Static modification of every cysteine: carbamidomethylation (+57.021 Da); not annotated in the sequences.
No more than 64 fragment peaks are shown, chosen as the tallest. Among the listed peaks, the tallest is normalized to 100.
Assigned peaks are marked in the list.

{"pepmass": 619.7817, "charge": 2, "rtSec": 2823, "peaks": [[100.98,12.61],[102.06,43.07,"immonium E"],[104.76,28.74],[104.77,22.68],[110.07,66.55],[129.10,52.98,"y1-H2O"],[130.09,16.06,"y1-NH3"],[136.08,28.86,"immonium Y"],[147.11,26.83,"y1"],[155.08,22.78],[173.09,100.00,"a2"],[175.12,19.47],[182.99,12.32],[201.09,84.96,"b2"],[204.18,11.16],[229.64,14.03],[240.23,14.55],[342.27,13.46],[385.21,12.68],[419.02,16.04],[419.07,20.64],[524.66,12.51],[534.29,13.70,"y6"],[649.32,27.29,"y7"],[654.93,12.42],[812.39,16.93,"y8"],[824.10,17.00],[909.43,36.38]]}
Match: AEEPYDTAGSAK (prob. 99%)
PTMs: none | Mass error: +2.1 ppm | Bonds covered: 5 of 11 | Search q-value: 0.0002 | From protein: 7-methyl-GTP pyrophosphatase (BB3762, Q7WD16) | Protein positions: 143-154 | Species: Bordetella bronchiseptica | Order not fixed by the main ion series: A1-E2, E3-P4, T7-A11

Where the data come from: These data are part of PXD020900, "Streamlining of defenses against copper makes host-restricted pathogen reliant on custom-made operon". Sampled organism(s): Bordetella bronchiseptica. Sample conditions: material: cells; medium: Stainer-Scholte medium. Digest: trypsin. MS used: Q Exactive.